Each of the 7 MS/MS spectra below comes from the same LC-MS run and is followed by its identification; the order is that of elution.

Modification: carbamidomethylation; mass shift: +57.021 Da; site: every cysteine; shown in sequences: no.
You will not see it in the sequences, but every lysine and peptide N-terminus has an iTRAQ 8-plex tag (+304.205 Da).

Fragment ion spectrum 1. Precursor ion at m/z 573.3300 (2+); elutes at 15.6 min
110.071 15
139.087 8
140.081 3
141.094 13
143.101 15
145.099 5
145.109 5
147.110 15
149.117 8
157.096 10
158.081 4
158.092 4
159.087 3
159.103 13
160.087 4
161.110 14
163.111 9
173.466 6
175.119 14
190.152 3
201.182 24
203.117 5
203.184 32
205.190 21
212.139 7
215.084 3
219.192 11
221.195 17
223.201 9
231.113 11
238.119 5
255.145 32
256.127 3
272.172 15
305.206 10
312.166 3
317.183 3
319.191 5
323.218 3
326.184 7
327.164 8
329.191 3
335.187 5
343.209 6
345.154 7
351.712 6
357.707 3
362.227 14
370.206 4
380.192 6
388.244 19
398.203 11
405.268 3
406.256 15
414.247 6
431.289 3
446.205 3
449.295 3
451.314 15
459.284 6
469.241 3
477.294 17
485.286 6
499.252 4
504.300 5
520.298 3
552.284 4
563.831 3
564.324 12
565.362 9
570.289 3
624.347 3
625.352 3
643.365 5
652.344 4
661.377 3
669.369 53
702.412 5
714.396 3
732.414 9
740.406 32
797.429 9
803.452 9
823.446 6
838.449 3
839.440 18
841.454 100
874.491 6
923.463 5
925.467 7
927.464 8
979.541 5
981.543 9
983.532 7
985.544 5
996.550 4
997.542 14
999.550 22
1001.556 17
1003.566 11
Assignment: TAPSAAAPR - almost certain
Ions assigned:
- 158.092: y(1)-NH3
- 175.119: y(1)
- 238.119: int(APS-H2O)
- 255.145: y(2)-NH3
- 256.127: int(APS)
- 272.172: y(2)
- 326.184: y(3)-NH3
- 327.164: int(APSA)
- 335.187: y(7)(2+)
- 343.209: y(3)
- 398.203: int(PSAAA)
- 406.256: b(1)
- 414.247: y(4)
- 449.295: a(2)
- 459.284: b(2)-H2O
- 477.294: b(2)
- 485.286: y(5)
- 564.324: p-H2O(2+)
- 643.365: b(4)-H2O
- 652.344: y(7)-NH3
- 661.377: b(4)
- 669.369: y(7)
- 714.396: b(5)-H2O
- 732.414: b(5)
- 740.406: y(8)
- 803.452: b(6)
- 874.491: b(7)

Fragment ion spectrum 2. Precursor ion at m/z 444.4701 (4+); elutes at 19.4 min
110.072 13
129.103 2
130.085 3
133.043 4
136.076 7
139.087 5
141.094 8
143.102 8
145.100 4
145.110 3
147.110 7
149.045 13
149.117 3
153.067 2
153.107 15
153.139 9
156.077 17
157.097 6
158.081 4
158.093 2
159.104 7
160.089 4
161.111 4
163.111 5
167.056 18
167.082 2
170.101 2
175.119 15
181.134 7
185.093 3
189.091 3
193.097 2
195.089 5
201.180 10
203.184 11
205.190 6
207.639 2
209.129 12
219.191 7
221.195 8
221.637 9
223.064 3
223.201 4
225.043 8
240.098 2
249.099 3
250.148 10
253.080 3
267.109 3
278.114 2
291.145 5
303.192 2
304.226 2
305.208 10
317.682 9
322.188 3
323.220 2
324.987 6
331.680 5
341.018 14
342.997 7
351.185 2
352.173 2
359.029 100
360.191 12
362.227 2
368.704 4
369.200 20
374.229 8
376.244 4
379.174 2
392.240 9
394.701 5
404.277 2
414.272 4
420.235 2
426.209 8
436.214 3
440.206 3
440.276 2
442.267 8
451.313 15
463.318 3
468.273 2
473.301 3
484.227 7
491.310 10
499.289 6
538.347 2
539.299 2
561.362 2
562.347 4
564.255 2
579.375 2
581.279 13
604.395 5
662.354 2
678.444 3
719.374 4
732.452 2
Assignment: HGYGCTTLPDGHR - almost certain
Ions assigned:
- 110.072: imm H
- 133.043: imm C(cam)
- 136.076: imm Y
- 158.093: y(1)-NH3
- 175.119: y(1)
- 221.637: b(1)(2+)
- 250.148: b(2)(2+)
- 278.114: int(GYG)
- 291.145: y(5)(2+)
- 331.680: b(3)(2+)
- 351.185: b(4)-H2O(2+)
- 352.173: y(3)-NH3
- 360.191: b(4)(2+)
- 369.200: y(3)
- 414.272: a(1)
- 440.206: b(5)(2+)
- 442.267: b(1)
- 484.227: y(4)
- 499.289: b(2)
- 564.255: y(5)-NH3
- 581.279: y(5)
- 662.354: b(3)
- 719.374: b(4)

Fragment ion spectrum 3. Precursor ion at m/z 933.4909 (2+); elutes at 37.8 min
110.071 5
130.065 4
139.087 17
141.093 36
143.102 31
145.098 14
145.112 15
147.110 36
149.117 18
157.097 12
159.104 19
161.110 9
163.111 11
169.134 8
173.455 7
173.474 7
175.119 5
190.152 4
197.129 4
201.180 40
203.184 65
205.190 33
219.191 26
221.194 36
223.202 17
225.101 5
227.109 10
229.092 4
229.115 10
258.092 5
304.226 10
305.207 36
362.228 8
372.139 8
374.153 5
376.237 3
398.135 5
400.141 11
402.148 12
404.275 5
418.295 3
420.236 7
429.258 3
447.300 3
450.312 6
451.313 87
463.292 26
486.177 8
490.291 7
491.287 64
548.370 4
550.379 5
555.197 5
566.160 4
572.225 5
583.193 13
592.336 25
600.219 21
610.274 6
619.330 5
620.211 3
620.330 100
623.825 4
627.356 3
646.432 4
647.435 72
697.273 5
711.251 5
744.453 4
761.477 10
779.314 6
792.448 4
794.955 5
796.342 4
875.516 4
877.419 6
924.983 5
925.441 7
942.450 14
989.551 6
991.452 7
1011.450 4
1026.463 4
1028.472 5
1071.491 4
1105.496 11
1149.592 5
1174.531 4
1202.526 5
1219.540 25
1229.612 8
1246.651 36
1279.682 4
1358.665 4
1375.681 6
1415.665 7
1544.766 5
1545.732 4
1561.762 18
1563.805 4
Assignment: WEPCNNNPVK - almost certain
Ions assigned:
- 451.313: y(1)
- 463.292: a(1)
- 486.177: int(PCNN)
- 491.287: b(1)
- 550.379: y(2)
- 592.336: a(2)
- 600.219: int(PCNNN)
- 620.330: b(2)
- 623.825: y(8)(2+)
- 647.435: y(3)
- 744.453: y(4)-NH3
- 761.477: y(4)
- 875.516: y(5)
- 877.419: b(4)
- 924.983: p-NH3(2+)
- 989.551: y(6)
- 991.452: b(5)
- 1105.496: b(6)
- 1149.592: y(7)
- 1202.526: b(7)-NH3
- 1219.540: b(7)
- 1229.612: y(8)-NH3
- 1246.651: y(8)
- 1358.665: y(9)-NH3
- 1375.681: y(9)
- 1415.665: b(9)

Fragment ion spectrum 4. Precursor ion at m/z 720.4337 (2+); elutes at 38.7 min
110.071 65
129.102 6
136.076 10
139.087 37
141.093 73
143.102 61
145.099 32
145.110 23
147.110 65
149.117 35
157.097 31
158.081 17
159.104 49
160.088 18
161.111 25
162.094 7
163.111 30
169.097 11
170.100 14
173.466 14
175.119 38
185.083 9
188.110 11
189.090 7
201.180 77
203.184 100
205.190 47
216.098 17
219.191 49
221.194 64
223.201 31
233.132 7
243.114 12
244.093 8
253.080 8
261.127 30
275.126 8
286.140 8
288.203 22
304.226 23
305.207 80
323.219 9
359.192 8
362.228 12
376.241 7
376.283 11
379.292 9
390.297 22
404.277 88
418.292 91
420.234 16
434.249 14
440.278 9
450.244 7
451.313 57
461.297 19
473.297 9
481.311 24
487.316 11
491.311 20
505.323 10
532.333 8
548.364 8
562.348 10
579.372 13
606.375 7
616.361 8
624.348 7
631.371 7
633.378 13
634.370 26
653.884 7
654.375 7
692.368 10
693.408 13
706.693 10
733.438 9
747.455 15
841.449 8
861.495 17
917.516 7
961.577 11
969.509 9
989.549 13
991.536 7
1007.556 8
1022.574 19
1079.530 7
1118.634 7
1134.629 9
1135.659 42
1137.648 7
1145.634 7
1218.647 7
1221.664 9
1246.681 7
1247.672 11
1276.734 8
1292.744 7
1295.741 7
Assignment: LSELNQK - highly likely
Ions assigned:
- 390.297: a(1)
- 418.292: b(1)
- 451.313: y(1)
- 487.316: b(2)-H2O
- 505.323: b(2)
- 562.348: y(2)-NH3
- 579.372: y(2)
- 606.375: a(3)
- 616.361: b(3)-H2O
- 634.370: b(3)
- 693.408: y(3)
- 747.455: b(4)
- 861.495: b(5)
- 917.516: y(5)-H2O
- 989.549: b(6)
- 1022.574: y(6)

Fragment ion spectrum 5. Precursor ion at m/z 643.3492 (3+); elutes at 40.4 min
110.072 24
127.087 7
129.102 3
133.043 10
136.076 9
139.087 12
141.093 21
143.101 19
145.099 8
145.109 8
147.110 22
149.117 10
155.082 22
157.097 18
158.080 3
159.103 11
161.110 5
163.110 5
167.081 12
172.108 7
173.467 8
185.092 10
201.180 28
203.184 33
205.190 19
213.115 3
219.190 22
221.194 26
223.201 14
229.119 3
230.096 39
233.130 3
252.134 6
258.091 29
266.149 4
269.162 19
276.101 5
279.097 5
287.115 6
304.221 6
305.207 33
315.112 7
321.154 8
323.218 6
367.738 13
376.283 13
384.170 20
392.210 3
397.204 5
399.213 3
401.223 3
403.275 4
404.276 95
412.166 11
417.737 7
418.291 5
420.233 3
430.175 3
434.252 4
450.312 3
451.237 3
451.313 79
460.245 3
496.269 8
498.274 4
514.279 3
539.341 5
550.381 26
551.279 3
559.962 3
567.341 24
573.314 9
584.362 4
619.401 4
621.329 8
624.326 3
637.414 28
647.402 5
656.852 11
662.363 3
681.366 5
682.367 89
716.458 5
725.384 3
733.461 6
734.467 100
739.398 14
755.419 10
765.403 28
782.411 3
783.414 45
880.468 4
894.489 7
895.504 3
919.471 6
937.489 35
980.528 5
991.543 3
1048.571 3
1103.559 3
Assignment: VYDTPGPCPSVK - almost certain
Ions assigned:
- 127.087: int(PG-CO)
- 133.043: imm C(cam)
- 136.076: imm Y
- 155.082: int(PG)
- 157.097: int(PS-CO)
- 167.081: int(PS-H2O)
- 185.092: int(PS)
- 230.096: int(PC-CO)
- 252.134: int(PGP)
- 258.091: int(PC)
- 279.097: int(YD)
- 315.112: int(GPC)
- 367.738: y(4)(2+)
- 376.283: a(1)
- 404.276: b(1)
- 451.313: y(1)
- 539.341: a(2)
- 550.381: y(2)
- 567.341: b(2)
- 573.314: y(8)(2+)
- 619.401: y(3)-H2O
- 637.414: y(3)
- 682.367: b(3)
- 716.458: y(4)-H2O
- 734.467: y(4)
- 755.419: a(4)
- 765.403: b(4)-H2O
- 783.414: b(4)
- 880.468: b(5)
- 894.489: y(5)
- 919.471: b(6)-H2O
- 937.489: b(6)
- 991.543: y(6)
- 1048.571: y(7)

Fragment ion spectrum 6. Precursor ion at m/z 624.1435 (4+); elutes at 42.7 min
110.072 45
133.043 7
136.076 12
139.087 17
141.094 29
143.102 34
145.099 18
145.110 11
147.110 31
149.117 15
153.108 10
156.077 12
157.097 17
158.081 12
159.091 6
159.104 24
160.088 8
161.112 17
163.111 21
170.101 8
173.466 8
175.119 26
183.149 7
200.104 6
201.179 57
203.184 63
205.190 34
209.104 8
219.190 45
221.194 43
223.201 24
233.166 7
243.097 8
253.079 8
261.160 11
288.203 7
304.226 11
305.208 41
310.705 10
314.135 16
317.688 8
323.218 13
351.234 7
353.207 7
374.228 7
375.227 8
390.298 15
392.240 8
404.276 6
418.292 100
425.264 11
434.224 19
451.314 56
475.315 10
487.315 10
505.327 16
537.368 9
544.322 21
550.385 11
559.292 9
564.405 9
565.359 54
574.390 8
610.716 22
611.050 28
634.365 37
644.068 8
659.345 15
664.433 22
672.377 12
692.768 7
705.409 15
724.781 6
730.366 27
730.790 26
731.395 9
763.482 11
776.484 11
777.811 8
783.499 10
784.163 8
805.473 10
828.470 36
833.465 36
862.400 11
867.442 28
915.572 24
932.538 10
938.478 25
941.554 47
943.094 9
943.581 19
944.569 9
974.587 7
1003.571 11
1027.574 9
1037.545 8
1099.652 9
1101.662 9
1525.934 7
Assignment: LFVPIKGRPTPEVK - almost certain
Ions assigned:
- 390.298: a(1)
- 418.292: b(1)
- 451.314: y(1)
- 537.368: a(2)
- 550.385: y(2)
- 565.359: b(2)
- 610.716: y(11)(3+)
- 611.050: y(11)(3+) isotope
- 664.433: b(3)
- 692.768: y(13)(3+)
- 776.484: y(4)
- 915.572: y(11)(2+)
- 974.587: y(6)

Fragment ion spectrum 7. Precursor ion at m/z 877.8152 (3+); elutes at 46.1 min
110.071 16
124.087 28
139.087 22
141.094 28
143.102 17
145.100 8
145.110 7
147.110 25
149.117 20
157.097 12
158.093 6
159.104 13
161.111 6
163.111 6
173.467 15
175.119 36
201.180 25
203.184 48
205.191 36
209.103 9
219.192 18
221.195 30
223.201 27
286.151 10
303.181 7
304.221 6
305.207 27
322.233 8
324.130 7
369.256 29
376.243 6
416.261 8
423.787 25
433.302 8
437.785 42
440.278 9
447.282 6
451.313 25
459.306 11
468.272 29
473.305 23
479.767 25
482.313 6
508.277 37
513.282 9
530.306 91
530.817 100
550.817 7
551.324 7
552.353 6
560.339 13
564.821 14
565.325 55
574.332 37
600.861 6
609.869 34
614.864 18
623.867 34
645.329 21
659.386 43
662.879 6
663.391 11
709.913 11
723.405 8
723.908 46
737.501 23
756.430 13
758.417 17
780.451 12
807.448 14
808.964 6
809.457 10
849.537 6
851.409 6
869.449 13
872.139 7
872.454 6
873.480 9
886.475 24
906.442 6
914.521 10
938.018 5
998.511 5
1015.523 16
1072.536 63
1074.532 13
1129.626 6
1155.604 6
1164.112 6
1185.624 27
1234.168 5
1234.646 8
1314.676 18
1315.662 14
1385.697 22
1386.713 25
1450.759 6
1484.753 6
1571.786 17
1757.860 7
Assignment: KHADSVAELGEQIDNLQR - almost certain
Ions assigned:
- 110.071: imm H
- 158.093: y(1)-NH3
- 175.119: y(1)
- 209.103: int(HA)
- 286.151: y(2)-NH3
- 303.181: y(2)
- 324.130: int(HAD)
- 369.256: b(1)(2+)
- 416.261: y(3)
- 437.785: b(2)(2+)
- 473.305: b(3)(2+)
- 513.282: y(4)-NH3
- 530.306: y(4)
- 530.817: b(4)(2+)
- 565.325: b(5)-H2O(2+)
- 574.332: b(5)(2+)
- 614.864: b(6)-H2O(2+)
- 623.867: b(6)(2+)
- 645.329: y(5)
- 659.386: b(7)(2+)
- 723.908: b(8)(2+)
- 737.501: b(1)
- 758.417: y(6)
- 780.451: b(9)(2+)
- 808.964: b(10)(2+)
- 869.449: y(7)-NH3
- 872.139: p-NH3(3+)
- 873.480: b(11)(2+)
- 886.475: y(7)
- 1015.523: y(8)
- 1072.536: y(9)
- 1185.624: y(10)
- 1314.676: y(11)
- 1385.697: y(12)
- 1484.753: y(13)
- 1571.786: y(14)
- 1757.860: y(16)

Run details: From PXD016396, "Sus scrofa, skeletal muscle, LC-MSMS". organism=Sus scrofa domesticus. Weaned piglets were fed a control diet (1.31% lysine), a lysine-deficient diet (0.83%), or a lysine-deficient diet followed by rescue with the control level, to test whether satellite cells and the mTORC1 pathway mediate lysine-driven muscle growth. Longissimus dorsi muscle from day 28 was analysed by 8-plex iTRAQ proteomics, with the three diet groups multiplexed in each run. The sample: run type: fraction series; strain: Duroc x Landrace x Large White crossbred; material: longissimus dorsi skeletal muscle; multiplexed diets: control (1.31% lysine), lysine deficiency (0.83% lysine), lysine rescue, pooled reference; fraction: 12. Protease: trypsin. Spectra from Orbitrap Fusion, fragmentation method HCD.